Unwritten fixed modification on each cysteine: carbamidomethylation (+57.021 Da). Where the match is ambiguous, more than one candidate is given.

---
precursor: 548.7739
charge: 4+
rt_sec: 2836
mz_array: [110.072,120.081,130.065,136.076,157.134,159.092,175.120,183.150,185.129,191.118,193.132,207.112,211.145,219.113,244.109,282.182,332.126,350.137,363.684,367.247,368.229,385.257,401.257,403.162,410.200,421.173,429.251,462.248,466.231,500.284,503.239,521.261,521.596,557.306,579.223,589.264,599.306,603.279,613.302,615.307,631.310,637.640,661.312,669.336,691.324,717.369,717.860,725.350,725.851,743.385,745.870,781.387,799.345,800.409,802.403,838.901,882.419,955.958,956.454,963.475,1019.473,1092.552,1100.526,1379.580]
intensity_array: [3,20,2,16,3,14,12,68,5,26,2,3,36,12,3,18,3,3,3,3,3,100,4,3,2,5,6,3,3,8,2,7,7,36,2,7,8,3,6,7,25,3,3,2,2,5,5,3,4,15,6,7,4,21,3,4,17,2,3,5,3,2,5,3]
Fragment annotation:
175.12	y1
385.26	y3
193.13	y3^2+
500.28	y4
557.31	y5
743.39	y6
800.41	y7
963.48	y8
1100.53	y9
745.87	y13^2+
781.39	y14^2+
521.26	y14^3+
838.90	y15^2+
882.42	y16^2+
955.96	y17^2+
637.64	y17^3+
661.31	y18^3+
211.15	b2
282.18	b3
429.25	b4
631.31	b6
1092.55	b11
615.31	b12^2+
725.35	b14^2+
603.28	b17^3+
367.25	y3-H2O
368.23	y3-NH3
363.68	y6-NH3^2+
613.30	b6-H2O
183.15	a2
401.26	a4
157.13	int. LA-CO
185.13	int. LA
191.12	int. AF-CO
219.11	int. AF
244.11	int. GW
332.13	int. FSD-H2O
350.14	int. FSD
421.17	int. AFSD
110.07	immonium H
120.08	immonium F
136.08	immonium Y
159.09	immonium W
521.60	y14^3+ isotope
725.85	b14^2+ isotope
956.45	y17^2+ isotope
Putative peptide: PLAFSDAGPHVHYGWGDPIR
Match confidence: very high, 99%
Modified residues: none | Theoretical neutral mass: 2191.0599 Da | Source protein: Fibroblast growth factor 19 (FGF19, O95750) | Location: 24-43 | Protein's organism: Homo sapiens | Observed mass: 2191.066 Da

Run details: Species: Homo sapiens. Protease used: trypsin. Fragmentation | HCD.